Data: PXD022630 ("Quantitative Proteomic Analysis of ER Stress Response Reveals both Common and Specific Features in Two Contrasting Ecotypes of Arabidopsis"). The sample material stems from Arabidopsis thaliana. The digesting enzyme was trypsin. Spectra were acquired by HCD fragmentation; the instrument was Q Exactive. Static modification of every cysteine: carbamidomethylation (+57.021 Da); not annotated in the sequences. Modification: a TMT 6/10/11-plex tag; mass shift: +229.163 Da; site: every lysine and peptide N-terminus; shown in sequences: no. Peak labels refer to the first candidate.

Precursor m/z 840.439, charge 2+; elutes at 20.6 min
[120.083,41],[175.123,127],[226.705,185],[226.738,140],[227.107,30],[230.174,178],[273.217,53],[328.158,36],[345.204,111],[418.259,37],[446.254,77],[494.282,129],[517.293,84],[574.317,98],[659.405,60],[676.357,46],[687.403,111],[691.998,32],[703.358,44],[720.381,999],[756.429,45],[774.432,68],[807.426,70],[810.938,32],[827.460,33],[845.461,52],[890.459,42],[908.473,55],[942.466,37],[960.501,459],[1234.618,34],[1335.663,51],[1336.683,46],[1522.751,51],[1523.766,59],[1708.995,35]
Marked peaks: y1 +R at 175.123; y4 +TFA at 494.282; y6 +PE at 720.381; y12 at 1234.618; y13 +T at 1335.663; b1 +D at 345.204; b2 +T at 446.254; b3 +A at 517.293; b4 +G at 574.317; b5 +L at 687.403; b6 +S at 774.432; b7 +A at 845.461; b8 +D at 960.501; y6-NH3 at 703.358; b6-H2O at 756.429; b7-H2O at 827.460; a2 at 418.259; a5 at 659.405; int(PE) at 227.107; int(PET) at 328.158; immonium F at 120.083; tag ion at 230.174; y13 M+1 at 1336.683
Assignment: DTAGLSADPETFAR
Confidence in the match: almost certain, 99%
Could also be: none
Modified residues: only the fixed ones
Theoretical neutral mass: 1678.8365 Da
Intensity explained: 78%
Cleavages seen: 10 of 13
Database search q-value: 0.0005
Neutral mass: 1678.863 Da